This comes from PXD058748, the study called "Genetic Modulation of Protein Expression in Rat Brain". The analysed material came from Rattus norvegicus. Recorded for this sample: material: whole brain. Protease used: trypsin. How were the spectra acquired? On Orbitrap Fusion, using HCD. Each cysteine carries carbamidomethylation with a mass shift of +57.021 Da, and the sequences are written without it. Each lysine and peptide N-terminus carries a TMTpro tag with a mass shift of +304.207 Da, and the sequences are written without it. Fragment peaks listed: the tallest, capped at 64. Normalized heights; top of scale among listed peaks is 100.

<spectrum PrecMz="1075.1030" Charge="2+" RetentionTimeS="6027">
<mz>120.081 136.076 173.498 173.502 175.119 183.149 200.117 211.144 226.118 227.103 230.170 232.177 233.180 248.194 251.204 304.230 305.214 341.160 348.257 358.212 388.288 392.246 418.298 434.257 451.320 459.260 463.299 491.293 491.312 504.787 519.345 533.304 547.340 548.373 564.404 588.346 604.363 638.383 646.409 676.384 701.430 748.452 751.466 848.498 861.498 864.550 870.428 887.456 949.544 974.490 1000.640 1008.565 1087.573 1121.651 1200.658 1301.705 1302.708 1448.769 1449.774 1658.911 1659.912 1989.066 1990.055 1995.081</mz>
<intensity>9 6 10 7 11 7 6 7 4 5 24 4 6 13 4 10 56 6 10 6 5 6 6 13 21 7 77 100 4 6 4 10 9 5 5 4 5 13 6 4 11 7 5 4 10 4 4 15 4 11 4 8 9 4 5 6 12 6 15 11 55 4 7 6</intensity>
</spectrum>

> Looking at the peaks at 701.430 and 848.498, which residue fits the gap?
The two peaks differ by 147.068; this matches phenylalanine (F), residue mass 147.068.

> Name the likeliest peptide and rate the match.
WPIFTLLSPQETGSIR
Reliability: 99%
Other contenders: none

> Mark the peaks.
175.119 y(1); 533.304 y(5); 887.456 y(8); 974.490 y(9); 1087.573 y(10); 1200.658 y(11); 1301.705 y(12); 1448.769 y(13); 1658.911 y(15); 491.293 b(1); 588.346 b(2); 701.430 b(3); 848.498 b(4); 949.544 b(5); 358.212 y(3)-NH3; 870.428 y(8)-NH3; 463.299 a(1); 183.149 internal PI-CO; 211.144 internal PI; 226.118 internal PQ; 459.260 internal PIFT; 120.081 immonium F; 305.214 intact tag

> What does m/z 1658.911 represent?
It is y(15) at m/z 1658.911: the last 15 residues (PIFTLLSPQETGSIR), charge 1+.

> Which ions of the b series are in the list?
b1, b2, b3, b4 and b5.

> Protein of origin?
RCC1 and BTB domain-containing protein 1 (Rcbtb1, A6KHE8), residues 7 to 22.